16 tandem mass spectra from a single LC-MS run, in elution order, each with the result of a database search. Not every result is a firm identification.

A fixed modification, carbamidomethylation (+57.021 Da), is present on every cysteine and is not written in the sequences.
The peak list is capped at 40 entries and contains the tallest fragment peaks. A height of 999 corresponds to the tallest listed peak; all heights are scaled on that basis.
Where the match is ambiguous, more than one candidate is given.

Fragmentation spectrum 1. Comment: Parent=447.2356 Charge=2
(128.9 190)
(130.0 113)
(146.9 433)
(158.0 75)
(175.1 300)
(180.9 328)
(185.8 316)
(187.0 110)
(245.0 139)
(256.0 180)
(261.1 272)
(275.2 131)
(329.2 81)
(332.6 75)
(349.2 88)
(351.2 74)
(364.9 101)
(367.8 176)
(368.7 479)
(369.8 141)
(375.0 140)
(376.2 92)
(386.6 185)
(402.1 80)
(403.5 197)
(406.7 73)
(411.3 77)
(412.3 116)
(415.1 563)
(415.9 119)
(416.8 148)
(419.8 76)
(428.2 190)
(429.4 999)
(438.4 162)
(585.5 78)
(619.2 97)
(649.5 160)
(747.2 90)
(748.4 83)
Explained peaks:
y1 146.9
y2 275.2
y5 649.5
b2 245.0
b5 619.2
b6 747.2
prec-18(2+) 438.4
Peptide call: M[+15.9949]PM[+15.9949]VQKK, almost certain
Mods: oxidation on M1 and oxidation on M3 | Calculated monoisotopic mass: 892.4510 Da | Bonds covered: 3 of 6 | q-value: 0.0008 | From protein: Chaperone protein DnaK (dnaK, P0A6Z0) | Residues whose order the peaks leave open: M1-P2, M3-Q5

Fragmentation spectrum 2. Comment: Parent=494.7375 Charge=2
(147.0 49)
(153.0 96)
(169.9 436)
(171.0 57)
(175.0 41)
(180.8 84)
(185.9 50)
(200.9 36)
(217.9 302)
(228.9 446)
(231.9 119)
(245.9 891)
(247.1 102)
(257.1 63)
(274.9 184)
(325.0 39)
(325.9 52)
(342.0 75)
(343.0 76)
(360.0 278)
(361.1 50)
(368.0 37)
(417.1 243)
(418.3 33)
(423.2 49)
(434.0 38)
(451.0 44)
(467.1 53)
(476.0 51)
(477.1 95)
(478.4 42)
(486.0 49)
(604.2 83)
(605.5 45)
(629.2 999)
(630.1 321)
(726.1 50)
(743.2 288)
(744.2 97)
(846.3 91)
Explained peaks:
y1 175.0
y2 231.9
y4 417.1
y6 629.2
y7 743.2
b2 245.9
b3 360.0
y7-17 726.1
b2-17 228.9
b3-18 342.0
b3-17 343.0
a2 217.9
b3 iso1 361.1
y4 iso1 418.3
y6 iso1 630.1
y7 iso1 744.2
Peptide call: NMNPDGKGR, almost certain
Mods: none | Calculated monoisotopic mass: 987.4556 Da | Bonds covered: 5 of 8 | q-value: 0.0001 | From protein: Large ribosomal subunit assembly factor BipA (bipA, P0A3B3) | Residues whose order the peaks leave open: N1-M2, P4-D5, G6-K7

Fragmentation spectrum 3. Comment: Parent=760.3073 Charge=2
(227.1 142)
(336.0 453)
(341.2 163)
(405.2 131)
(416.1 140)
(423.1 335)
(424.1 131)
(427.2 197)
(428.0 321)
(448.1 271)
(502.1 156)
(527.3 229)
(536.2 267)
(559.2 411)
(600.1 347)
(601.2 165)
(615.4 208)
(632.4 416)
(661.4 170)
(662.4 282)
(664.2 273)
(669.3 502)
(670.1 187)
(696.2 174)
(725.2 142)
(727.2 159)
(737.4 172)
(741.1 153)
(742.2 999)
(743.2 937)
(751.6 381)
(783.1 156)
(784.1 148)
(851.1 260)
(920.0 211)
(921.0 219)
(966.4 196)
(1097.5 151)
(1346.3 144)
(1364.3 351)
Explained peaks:
y2 227.1
y3 341.2
y4 428.0
y6 600.1
y7 737.4
y8 851.1
y9 966.4
y10 1097.5
y12(2+) 661.4
b3 336.0
b4 423.1
b6 669.3
b7 783.1
b8 920.0
b13 1364.3
b4-18 405.2
b5-18 536.2
prec-18(2+) 751.6
b4 iso1 424.1
y6 iso1 601.2
b6 iso1 670.1
Peptide call: [-17.0265]-QSHSMDNHTASNAH, almost certain
Mods: cyclisation to pyroglutamate on the N-terminus | Calculated monoisotopic mass: 1518.5906 Da | Bonds covered: 11 of 13 | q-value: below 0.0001 | From protein: Cadaverine/lysine antiporter (cadB, P0AAF0) | Residues whose order the peaks leave open: Q1-S2, T9-A10

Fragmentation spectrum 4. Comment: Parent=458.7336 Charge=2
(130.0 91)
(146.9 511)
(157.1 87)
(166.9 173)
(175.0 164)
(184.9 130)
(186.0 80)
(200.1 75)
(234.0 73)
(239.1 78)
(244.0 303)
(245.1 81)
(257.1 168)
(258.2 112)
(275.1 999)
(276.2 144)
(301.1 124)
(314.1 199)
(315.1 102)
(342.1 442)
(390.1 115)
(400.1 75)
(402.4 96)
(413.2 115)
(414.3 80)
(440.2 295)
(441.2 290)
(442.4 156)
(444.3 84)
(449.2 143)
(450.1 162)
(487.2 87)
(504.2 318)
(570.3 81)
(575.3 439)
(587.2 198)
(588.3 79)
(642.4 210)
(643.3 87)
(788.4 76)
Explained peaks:
y1 146.9
y2 275.1
y3 390.1
y4 504.2
y5 575.3
b3 342.1
b4 413.2
y1-17 130.0
y2-18 257.1
y4-17 487.2
y7-17 788.4
a3 314.1
Peptide call: [-17.0265]-QMVANDKK, almost certain
Mods: cyclisation to pyroglutamate on the N-terminus | Calculated monoisotopic mass: 915.4484 Da | Bonds covered: 5 of 7 | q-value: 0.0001 | From protein: Uncharacterized HTH-type transcriptional regulator YdjF (ydjF, P77721) | Residues whose order the peaks leave open: Q1-V3

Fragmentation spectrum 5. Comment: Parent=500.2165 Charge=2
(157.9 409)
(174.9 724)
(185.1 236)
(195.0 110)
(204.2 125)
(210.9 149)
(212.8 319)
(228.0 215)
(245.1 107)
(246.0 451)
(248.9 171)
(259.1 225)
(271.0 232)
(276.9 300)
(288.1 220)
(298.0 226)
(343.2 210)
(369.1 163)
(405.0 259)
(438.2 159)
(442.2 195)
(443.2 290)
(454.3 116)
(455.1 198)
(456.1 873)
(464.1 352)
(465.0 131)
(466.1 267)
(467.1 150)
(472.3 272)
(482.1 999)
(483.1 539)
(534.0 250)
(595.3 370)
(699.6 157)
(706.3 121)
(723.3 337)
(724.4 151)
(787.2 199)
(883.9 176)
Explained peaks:
y1 174.9
y2 246.0
y4 466.1
y5 595.3
y5(2+) 298.0
y6 723.3
b2 276.9
b3 405.0
b4 534.0
y2-18 228.0
a2 248.9
y6 iso1 724.4
Peptide call: M[+15.9949]EQEGYAR, almost certain
Mods: oxidation on M1 | Calculated monoisotopic mass: 998.4127 Da | Bonds covered: 5 of 7 | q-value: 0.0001 | From protein: Protein FdhE (fdhE, Q8X8B9) | Residues whose order the peaks leave open: M1-E2, G5-Y6

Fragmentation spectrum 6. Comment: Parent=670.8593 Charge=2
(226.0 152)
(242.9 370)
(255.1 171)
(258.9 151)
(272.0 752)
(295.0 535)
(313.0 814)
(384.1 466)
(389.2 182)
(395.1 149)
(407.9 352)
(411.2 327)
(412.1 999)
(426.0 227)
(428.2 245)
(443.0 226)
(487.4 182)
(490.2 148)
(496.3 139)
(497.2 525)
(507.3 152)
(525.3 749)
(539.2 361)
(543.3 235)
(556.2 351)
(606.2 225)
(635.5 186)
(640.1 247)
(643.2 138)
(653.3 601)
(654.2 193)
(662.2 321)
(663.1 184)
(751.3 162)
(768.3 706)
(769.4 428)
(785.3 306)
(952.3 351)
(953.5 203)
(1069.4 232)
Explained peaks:
y2 272.0
y3 428.2
y6 785.3
b3 242.9
b5 443.0
b10 1069.4
y3-17 411.2
b3-17 226.0
b5-17 426.0
b7-17 640.1
b6-17 or y4-17 539.2
y4 or b6 556.2
prec-18(2+) 662.2
Peptide call: NGAEAITQQRPR, almost certain
Mods: none | Calculated monoisotopic mass: 1339.6957 Da | Bonds covered: 5 of 11 | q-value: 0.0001 | From protein: HTH-type transcriptional regulator UlaR (ulaR, P0A9W2) | Residues whose order the peaks leave open: N1-A3, E4-A5, T7-Q9, P11-R12

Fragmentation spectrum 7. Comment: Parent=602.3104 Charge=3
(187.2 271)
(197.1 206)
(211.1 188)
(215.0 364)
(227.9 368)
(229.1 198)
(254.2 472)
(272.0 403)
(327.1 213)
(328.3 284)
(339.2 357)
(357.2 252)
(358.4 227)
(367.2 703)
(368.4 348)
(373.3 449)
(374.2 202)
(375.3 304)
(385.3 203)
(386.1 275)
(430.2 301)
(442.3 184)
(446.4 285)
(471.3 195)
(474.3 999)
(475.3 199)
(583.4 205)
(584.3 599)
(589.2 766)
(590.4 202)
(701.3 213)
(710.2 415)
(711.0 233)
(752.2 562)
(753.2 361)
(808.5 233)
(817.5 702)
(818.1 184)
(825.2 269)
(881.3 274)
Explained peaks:
y3(2+) 187.2
y4 474.3
y5 589.2
y6 752.2
y7 881.3
y12(2+) 710.2
y14(2+) 817.5
b3 272.0
y12-18(2+) 701.3
y14-18(2+) 808.5
y3 or y9(3+) 373.3
y4 iso1 475.3
Peptide call: GITINTSHVEYDTPTR via the M+1 peak, highly likely
Mods: none | Calculated monoisotopic mass: 1802.8799 Da | Bonds covered: 8 of 15 | Residues whose order the peaks leave open: G1-I2, N5-V9, P14-R16

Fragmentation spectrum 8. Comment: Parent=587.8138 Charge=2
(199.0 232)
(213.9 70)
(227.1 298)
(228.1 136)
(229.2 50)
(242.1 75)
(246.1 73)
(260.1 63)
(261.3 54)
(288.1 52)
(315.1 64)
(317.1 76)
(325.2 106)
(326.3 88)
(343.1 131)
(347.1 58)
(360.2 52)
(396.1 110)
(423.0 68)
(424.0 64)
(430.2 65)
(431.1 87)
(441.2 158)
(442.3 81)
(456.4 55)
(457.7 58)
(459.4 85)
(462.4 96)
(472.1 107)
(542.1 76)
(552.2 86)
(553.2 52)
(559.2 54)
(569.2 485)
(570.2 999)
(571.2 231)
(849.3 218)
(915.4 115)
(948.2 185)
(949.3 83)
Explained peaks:
y4 430.2
y9 915.4
b2 260.1
b2-18 242.1
Peptide call: MQGEAIDIKAV, highly likely
Mods: none | Calculated monoisotopic mass: 1173.6064 Da | Bonds covered: 2 of 10 | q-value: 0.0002 | From protein: Dual-specificity RNA methyltransferase RlmN (rlmN, Q8XAA4) | Residues whose order the peaks leave open: M1-Q2, G3-D7, I8-V11

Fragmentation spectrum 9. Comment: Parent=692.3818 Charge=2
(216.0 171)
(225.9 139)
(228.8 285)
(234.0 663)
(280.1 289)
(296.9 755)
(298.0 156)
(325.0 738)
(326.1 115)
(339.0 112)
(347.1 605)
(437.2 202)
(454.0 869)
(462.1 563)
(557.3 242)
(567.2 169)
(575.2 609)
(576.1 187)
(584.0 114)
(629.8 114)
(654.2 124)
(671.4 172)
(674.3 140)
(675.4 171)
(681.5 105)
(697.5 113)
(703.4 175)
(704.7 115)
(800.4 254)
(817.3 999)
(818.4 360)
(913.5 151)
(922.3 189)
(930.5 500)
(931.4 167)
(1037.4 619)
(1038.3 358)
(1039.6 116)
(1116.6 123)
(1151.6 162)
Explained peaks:
y2 234.0
y3 347.1
y4 462.1
y5 575.2
y6 703.4
y7 817.3
y8 930.5
b2 225.9
b3 325.0
b4 454.0
b5 567.2
b8 922.3
b9 1037.4
y2-18 216.0
y7-17 800.4
a3 296.9
y5 iso1 576.1
y7 iso1 818.4
y8 iso1 931.4
b9 iso1 1038.3
Peptide call: [-17.0265]-QNVELNKLDLSK, almost certain
Mods: cyclisation to pyroglutamate on the N-terminus | Calculated monoisotopic mass: 1382.7405 Da | Bonds covered: 9 of 11 | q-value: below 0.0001 | From protein: Ribosomal RNA large subunit methyltransferase I (rlmI, Q8XD85) | Residues whose order the peaks leave open: Q1-N2, S11-K12

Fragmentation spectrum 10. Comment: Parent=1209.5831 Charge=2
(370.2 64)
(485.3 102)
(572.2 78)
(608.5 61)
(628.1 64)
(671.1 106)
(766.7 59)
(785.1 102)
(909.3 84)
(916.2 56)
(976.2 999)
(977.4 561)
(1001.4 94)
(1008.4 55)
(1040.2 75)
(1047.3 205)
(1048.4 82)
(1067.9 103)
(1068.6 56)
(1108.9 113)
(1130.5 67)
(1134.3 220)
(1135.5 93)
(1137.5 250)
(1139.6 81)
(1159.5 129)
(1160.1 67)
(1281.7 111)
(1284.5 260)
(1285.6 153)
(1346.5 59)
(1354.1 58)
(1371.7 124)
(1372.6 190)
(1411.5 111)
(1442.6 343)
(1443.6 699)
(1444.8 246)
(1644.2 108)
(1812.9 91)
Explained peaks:
y10 976.2
y11 1047.3
y12 1134.3
y13 1281.7
y20(2+) 1067.9
b8 909.3
b9 1008.4
b10 1137.5
b11 1284.5
b12 1371.7
b13 1442.6
y11 iso1 1048.4
y12 iso1 1135.5
b11 iso1 1285.6
Peptide call: GLLPENERVEFSAPSGQDGEISS, highly likely
Mods: none | Calculated monoisotopic mass: 2417.1347 Da | Bonds covered: 7 of 22 | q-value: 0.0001 | From protein: tRNA pseudouridine synthase C (truC, P0AA41) | Residues whose order the peaks leave open: G1-L3, P4-R8, P14-S23

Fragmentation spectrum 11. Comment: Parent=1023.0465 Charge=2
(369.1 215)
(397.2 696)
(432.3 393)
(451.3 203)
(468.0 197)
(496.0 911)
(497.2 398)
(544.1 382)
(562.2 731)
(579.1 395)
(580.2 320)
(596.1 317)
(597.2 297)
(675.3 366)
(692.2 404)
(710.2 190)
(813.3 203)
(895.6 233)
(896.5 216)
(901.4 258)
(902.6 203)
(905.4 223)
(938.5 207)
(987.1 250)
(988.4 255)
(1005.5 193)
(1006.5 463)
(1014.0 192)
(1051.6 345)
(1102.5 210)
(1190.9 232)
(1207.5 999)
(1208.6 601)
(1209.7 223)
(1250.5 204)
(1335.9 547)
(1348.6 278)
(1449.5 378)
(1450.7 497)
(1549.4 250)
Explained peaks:
y4 432.3
y9 1051.6
y11 1207.5
y12 1335.9
b4 397.2
b5 496.0
b7 710.2
b9 895.6
b14 1450.7
b6-18 579.1
b7-18 692.2
a4 369.1
a5 468.0
prec-18(2+) 1014.0
y11 iso1 1208.6
Peptide call: [-17.0265]-QGNNVTLQGVNDKVYTLAK, almost certain
Mods: cyclisation to pyroglutamate on the N-terminus | Calculated monoisotopic mass: 2044.0589 Da | Bonds covered: 8 of 18 | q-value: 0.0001 | From protein: Intermembrane phospholipid transport system binding protein MlaB (mlaB, P64602) | Residues whose order the peaks leave open: Q1-N4, T6-L7, N11-V14, T16-K19

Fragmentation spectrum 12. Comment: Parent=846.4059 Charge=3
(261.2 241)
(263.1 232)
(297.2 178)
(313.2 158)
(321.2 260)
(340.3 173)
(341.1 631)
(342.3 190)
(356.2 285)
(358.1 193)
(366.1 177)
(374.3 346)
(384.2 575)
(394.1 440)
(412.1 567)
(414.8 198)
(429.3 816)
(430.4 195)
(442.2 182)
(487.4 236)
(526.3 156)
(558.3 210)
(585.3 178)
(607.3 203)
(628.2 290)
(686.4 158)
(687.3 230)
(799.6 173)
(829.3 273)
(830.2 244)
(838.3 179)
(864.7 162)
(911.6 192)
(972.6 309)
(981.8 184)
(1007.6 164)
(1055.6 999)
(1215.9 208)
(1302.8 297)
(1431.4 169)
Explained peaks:
y7(2+) 412.1
b3 358.1
b7 686.4
b8 799.6
b3-18 340.3
b3-17 341.1
Peptide call: [+42.0106]-SNNGSSPLVLWYNQLGM[+15.9949]NDVDR, less likely

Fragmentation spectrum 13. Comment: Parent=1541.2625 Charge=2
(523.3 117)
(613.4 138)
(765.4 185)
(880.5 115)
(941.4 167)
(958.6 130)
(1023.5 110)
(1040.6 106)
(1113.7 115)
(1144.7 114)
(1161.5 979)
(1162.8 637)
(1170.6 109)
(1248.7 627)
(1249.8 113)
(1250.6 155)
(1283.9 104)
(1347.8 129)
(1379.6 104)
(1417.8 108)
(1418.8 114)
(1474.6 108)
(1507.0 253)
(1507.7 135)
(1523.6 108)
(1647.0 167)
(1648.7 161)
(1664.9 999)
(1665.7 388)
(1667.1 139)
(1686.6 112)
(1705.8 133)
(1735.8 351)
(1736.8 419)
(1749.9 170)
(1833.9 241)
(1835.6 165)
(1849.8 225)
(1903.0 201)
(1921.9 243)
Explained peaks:
y4 523.3
y6 765.4
y10 1161.5
y11 1248.7
y15 1664.9
y16 1735.8
b8 613.4
b11 958.6
b16 1417.8
b20 1833.9
y10-17 1144.7
y11 iso1 1249.8
b16 iso1 1418.8
y16 iso1 1736.8
Peptide call: AIAAGASAVM[+15.9949]VGSMLAGTEESPGEIELYQGR, highly likely
Mods: oxidation on M10 | Calculated monoisotopic mass: 3080.4795 Da | Bonds covered: 8 of 30 | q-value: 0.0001 | From protein: Inosine-5'-monophosphate dehydrogenase (guaB, P0ADG8) | Residues whose order the peaks leave open: A1-A8, V9-V11, G12-L15, G17-E20, P22-I25, E26-L27, Y28-R31

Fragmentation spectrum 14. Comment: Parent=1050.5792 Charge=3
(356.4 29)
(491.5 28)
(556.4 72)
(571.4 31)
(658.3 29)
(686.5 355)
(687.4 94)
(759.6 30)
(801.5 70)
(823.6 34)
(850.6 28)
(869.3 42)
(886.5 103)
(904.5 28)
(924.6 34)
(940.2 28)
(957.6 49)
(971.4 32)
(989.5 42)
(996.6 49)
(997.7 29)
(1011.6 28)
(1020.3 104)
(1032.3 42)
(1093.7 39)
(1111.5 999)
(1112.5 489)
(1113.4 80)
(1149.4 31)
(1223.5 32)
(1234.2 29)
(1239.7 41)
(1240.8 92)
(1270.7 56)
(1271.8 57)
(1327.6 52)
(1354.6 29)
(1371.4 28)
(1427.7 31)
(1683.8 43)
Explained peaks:
y6 686.5
y8 886.5
y9 957.6
y11 1111.5
y11(2+) 556.4
b8 801.5
b12 1270.7
b13 1327.6
b16 1683.8
b19(2+) 1020.3
y5-18 571.4
y10-18 996.6
y11-18 1093.7
y6 iso1 687.4
y10-18 iso1 997.7
y11 iso1 1112.5
Peptide call: TLGLTGEEKIDIGDLQNLQPGATVPVTLTR, highly likely
Mods: none | Calculated monoisotopic mass: 3148.6980 Da | Bonds covered: 8 of 29 | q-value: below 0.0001 | From protein: Aconitate hydratase A (acnA, P25516) | Residues whose order the peaks leave open: T1-E8, K9-I12, D14-Q16, N17-Q19, P20-G21, T23-V24, P25-R30

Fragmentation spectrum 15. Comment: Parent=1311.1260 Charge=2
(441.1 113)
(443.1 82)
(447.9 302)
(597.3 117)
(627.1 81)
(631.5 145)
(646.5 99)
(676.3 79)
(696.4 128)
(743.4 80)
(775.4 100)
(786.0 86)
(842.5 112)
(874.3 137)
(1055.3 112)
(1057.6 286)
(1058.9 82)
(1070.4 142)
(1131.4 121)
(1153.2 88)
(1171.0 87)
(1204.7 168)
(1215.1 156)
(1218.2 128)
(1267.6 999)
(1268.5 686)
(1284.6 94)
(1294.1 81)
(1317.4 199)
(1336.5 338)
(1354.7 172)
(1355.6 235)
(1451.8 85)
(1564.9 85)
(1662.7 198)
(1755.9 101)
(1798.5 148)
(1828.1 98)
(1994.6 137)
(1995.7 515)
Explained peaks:
y9 1057.6
y11 1267.6
y15 1755.9
b6 627.1
b13 1354.7
b14 1451.8
b15 1564.9
b13-18 1336.5
a7 696.4
y11 iso1 1268.5
Peptide call: DGEVLLPAAEDMLPIACQM[+15.9949]FAEGK, about even

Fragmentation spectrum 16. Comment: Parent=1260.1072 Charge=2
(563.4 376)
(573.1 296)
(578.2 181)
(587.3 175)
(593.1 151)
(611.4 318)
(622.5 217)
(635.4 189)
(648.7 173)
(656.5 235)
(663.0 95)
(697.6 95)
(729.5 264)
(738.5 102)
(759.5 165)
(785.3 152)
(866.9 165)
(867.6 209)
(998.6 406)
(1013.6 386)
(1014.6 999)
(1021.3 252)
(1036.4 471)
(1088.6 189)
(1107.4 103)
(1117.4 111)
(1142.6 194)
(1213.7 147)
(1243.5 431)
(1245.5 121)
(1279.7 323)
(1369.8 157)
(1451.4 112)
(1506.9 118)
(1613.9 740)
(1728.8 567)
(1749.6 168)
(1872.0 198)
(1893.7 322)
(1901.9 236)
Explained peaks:
y9 1013.6
y10 1142.6
y12 1369.8
y14 1613.9
y19(2+) 1036.4
b6 635.4
b14 1506.9
b17 1872.0
Peptide call: M[+15.9949]TLSADGTIEDNIEFFAATIESK, highly likely
Mods: oxidation on M1 | Calculated monoisotopic mass: 2518.1785 Da | Bonds covered: 7 of 22 | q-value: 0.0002 | From protein: Exoribonuclease 2 (rnb, Q8X7D6) | Residues whose order the peaks leave open: M1-S4, A5-D6, G7-I9, E10-D11, N12-I13, F15-A17, A18-K23

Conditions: Sampled organism(s): Escherichia coli. Sample conditions: material: cells. Enzymatic digestion was performed using trypsin. Fragmentation was carried out by CID, with LTQ Orbitrap Elite as the instrument. Expect fragment mass errors of up to 0.5 m/z.